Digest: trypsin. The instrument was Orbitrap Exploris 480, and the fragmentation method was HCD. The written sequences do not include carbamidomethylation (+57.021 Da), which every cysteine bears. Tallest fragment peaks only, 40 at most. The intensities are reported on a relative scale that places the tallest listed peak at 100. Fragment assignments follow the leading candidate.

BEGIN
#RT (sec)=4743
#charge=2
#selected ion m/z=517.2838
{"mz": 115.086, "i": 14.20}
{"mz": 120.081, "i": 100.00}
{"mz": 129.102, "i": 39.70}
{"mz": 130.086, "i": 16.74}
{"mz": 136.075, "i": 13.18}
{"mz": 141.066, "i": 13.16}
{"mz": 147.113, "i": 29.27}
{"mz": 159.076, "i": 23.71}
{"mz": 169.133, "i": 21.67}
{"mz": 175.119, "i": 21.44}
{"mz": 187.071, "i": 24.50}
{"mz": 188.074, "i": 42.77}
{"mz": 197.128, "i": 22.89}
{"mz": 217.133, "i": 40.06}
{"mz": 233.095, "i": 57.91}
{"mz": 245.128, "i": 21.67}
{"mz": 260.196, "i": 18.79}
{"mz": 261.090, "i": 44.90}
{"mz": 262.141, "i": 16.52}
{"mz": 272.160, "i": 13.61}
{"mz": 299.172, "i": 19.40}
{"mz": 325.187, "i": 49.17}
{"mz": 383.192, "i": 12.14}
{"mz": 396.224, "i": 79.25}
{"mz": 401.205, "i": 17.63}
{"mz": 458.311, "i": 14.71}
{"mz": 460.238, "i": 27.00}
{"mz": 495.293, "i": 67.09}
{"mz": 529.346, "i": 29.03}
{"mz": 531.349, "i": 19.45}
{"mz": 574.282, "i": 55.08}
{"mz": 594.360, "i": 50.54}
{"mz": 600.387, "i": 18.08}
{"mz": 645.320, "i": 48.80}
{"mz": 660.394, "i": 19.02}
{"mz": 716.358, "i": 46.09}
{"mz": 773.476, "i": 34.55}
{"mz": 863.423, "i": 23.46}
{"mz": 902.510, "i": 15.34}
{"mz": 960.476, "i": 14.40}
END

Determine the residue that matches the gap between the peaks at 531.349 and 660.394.
That is a gap of 129.045, so it matches glutamate (E) (residue mass 129.043).

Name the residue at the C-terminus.
K, that is, lysine.

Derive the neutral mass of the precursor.
In daltons, 1032.553, from (m/z − 1.00728) × 2.

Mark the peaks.
  147.113 y1
  260.196 y2
  531.349 y5
  660.394 y6
  773.476 y7
  902.510 y8
  261.090 b2
  129.102 y1-H2O
  130.086 y1-NH3
  233.095 a2
  272.160 internal-SAL
  401.205 internal-LESA

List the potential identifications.
1) MELESALLK (0.99)

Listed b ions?
b2.

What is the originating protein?
Heat shock protein (HslJ-like) (Rmet_2713, Q1LJU0), residues 125 to 133.

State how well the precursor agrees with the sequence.
m/z calculated: 517.2835. Resulting error: +0.5 ppm.